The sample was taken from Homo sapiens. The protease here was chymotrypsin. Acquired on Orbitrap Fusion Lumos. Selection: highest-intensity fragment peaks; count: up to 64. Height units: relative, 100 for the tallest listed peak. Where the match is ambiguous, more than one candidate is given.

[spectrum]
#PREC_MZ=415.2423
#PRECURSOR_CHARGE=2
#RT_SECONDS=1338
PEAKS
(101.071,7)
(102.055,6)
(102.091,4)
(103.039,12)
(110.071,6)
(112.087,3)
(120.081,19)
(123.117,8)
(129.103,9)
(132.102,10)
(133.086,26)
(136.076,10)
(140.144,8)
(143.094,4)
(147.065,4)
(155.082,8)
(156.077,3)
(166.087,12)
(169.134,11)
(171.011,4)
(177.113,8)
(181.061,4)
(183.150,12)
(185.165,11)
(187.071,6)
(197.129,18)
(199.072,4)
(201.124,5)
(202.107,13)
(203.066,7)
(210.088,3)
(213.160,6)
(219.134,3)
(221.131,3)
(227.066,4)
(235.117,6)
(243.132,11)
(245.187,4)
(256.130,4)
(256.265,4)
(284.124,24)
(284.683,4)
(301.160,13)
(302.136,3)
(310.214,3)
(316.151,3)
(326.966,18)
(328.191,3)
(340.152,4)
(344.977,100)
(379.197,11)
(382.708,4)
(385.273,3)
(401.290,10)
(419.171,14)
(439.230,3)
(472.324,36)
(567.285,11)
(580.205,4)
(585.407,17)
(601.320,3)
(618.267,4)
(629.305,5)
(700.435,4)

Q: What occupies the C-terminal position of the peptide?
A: Leucine or isoleucine, L/I.

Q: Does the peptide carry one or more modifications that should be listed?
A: No, none to report.

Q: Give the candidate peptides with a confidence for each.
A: EDLARLL
Estimated confidence: 0.99

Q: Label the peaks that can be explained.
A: 132.102 y1; 245.187 y2; 401.290 y3; 472.324 y4; 585.407 y5; 700.435 y6; 227.066 b2-H2O; 340.152 b3-H2O; 567.285 b5-H2O; 102.055 a1; 112.087 imm(R-NH3)

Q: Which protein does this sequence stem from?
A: Keratin, type II cytoskeletal 2 epidermal (KRT2, P35908), residues 454 to 460; number of other genes with the same peptide: 2.

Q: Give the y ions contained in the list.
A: y1, y2, y3, y4, y5 and y6.

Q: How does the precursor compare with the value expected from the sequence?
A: From the calculated m/z, 415.2425, an error of -0.6 ppm follows.